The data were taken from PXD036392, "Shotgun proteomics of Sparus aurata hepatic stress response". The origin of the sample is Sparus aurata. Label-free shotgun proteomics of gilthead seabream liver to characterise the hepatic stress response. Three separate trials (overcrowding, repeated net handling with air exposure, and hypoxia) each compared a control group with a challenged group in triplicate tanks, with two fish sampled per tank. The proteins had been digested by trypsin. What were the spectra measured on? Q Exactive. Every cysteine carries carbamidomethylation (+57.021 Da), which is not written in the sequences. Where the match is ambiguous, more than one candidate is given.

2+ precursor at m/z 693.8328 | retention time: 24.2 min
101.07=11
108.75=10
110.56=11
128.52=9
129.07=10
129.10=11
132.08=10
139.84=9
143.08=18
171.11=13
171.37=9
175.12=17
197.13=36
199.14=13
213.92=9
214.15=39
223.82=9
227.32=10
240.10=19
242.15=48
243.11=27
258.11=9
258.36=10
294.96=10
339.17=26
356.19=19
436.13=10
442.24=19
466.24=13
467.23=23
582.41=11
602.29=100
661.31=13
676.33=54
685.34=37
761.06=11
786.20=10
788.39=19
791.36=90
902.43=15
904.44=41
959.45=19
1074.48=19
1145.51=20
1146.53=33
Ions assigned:
175.12	y(1)
602.29	y(6)
788.39	y(8)
902.43	y(9)
959.45	y(10)
1074.48	y(11)
1145.51	y(12)
143.08	b(2)
242.15	b(3)
467.23	b(6)-H2O
214.15	a(3)
Suggested sequence: AAVADGNSVPTGGDR [high, 99%]
Monoisotopic mass: 1385.6535 Da | Protein: Specifically androgen-regulated gene protein-like (LOC115584679, A0A671Y3W9) | Organism: Sparus aurata | Neutral mass: 1385.651 Da | Order taken from the database: S8-V9, P10-D14
Further peaks fit a co-eluting peptide: QINQLDSQSAQR (2+), giving b(3) 356.19, y(6) 676.33, y(7) 791.36, y(8) 904.44